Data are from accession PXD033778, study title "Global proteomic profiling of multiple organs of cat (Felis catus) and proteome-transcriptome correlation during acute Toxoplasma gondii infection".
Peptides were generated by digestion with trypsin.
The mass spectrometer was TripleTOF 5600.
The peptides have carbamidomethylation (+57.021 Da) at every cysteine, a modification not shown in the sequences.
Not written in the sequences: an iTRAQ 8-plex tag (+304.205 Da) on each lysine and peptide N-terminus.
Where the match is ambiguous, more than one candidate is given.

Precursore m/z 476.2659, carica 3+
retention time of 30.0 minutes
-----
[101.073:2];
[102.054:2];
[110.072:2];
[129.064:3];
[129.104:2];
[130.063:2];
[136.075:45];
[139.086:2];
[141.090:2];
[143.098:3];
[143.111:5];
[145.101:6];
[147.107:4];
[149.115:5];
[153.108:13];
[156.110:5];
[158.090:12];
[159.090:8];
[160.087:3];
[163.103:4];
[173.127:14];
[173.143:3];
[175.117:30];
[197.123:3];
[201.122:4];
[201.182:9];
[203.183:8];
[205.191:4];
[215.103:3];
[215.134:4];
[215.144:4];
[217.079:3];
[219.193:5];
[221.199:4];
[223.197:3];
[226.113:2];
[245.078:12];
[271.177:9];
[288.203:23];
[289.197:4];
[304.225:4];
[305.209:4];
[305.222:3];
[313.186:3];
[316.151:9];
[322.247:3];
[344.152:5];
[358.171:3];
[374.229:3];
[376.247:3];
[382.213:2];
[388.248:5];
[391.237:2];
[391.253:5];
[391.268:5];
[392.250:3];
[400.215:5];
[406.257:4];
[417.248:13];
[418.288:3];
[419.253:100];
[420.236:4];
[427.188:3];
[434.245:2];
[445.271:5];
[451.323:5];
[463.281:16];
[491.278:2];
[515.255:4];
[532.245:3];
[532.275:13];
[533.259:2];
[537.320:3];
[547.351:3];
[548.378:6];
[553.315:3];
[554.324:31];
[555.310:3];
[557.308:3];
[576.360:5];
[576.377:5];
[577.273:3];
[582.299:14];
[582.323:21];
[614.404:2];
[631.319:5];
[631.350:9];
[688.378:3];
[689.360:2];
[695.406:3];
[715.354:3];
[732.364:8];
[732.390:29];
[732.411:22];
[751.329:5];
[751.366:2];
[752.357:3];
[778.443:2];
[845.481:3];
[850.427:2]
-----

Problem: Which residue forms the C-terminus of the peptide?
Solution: Arginine, R.

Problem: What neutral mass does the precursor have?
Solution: 1425.776 Da, where the mass equals 3 times (m/z − 1.00728).

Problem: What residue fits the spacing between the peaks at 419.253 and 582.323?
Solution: Measured gap 163.070 versus residue mass 163.063: a match to tyrosine (Y).

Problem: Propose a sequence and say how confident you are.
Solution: NYITVDELR - confident

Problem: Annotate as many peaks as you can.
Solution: 175.117 (y1) | 288.203 (y2) | 417.248 (y3) | 532.275 (y4) | 631.350 (y5) | 732.390 (y6) | 845.481 (y7) | 419.253 (b1) | 582.323 (b2) | 695.406 (b3) | 158.090 (y1-NH3) | 271.177 (y2-NH3) | 400.215 (y3-NH3) | 515.255 (y4-NH3) | 715.354 (y6-NH3) | 778.443 (b4-H2O) | 391.268 (a1) | 554.324 (a2) | 201.122 (int. TV) | 215.103 (int. VD) | 245.078 (int. DE) | 316.151 (int. TVD) | 136.075 (Y immonium)

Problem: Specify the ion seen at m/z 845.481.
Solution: What appears at m/z 845.481 is y7, namely the last 7 residues (ITVDELR), charge 1+.

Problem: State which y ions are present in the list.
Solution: y1, y2, y3, y4, y5, y6 and y7.

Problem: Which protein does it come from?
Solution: Actinin alpha 1 (ACTN1, A0ABI8ADT8), residues 872 to 880.